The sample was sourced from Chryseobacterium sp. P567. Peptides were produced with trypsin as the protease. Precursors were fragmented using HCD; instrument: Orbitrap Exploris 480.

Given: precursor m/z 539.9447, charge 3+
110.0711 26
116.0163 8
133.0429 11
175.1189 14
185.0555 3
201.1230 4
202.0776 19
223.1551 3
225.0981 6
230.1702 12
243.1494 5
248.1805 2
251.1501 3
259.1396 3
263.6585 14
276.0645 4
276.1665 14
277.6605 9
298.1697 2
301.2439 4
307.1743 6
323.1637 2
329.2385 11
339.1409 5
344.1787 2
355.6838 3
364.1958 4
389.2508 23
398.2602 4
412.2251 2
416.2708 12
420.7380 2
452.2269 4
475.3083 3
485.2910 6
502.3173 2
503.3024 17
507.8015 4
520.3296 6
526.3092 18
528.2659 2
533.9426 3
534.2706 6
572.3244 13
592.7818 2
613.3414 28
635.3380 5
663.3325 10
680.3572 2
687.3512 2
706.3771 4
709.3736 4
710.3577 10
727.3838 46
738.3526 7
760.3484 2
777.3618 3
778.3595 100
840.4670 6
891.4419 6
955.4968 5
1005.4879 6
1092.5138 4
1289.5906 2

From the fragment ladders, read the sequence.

A neutral mass of 1616.812 Da follows from the precursor at m/z 539.9447 with charge 3+.

From the C-terminus, the y series, with water plus one proton (19.018) as its origin:
y1 175.1189: +156.1011 = R
y2 276.1665: +101.0476 = T
y3 389.2508: +113.0843 = L/I
y4 526.3092: +137.0584 = H
y5 613.3414: +87.0322 = S
y6 727.3838: +114.0424 = N
y7 840.4670: +113.0832 = L/I
y8 955.4968: +115.0298 = D
y 1289.5906: +334.0938 = an unassigned stretch
Mass difference, last y ion to MH+: 328.23 = V with the terminal +229.16

b ladder, read from the N-terminal end, beginning with a proton (1.007):
b1 329.2385: +328.2312 = V with the terminal +229.16
b2 416.2708: +87.0323 = S
b3 503.3024: +87.0316 = S
b4 663.3325: +160.0301 = C(+57.02)
b5 778.3595: +115.0270 = D
b6 891.4419: +113.0824 = L/I
b7 1005.4879: +114.0460 = N
b8 1092.5138: +87.0259 = S

The sequence assigned to this spectrum is [TMT6plex]-VSSC[Carbamidomethyl]DINSHITR, and its computed mass is 1616.814 Da. The steps do not tell L from I, so the letters chosen there are not shown by the ladders.

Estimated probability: 99%
Explained peaks: 110.07 -> immonium H, 133.04 -> immonium C(cam), 175.12 -> y1, 223.16 -> int. HI-CO, 225.10 -> int. SH, 230.17 -> intact tag, 251.15 -> int. HI, 259.14 -> y2-NH3, 263.66 -> y4++, 276.06 -> int. C[Carbamidomethyl]D, 276.17 -> y2, 298.17 -> y5-H2O++, 301.24 -> a1, 307.17 -> y5++, 329.24 -> b1, 339.14 -> int. NSH, 355.68 -> y6-NH3++, 364.20 -> y6++, 389.25 -> y3, 398.26 -> b2-H2O, 412.23 -> y7-NH3++, 416.27 -> b2, 420.74 -> y7++, 452.23 -> int. INSH, 475.31 -> a3, 485.29 -> b3-H2O, 503.30 -> b3, 526.31 -> y4, 533.94 -> precursor-H2O+++, 534.27 -> precursor-NH3+++, 592.78 -> y10-H2O++, 613.34 -> y5, 635.34 -> a4, 663.33 -> b4, 709.37 -> y6-H2O, 710.36 -> y6-NH3, 727.38 -> y6, 760.35 -> b5-H2O, 778.36 -> b5, 840.47 -> y7, 891.44 -> b6, 955.50 -> y8, 1005.49 -> b7, 1092.51 -> b8, 1289.59 -> y11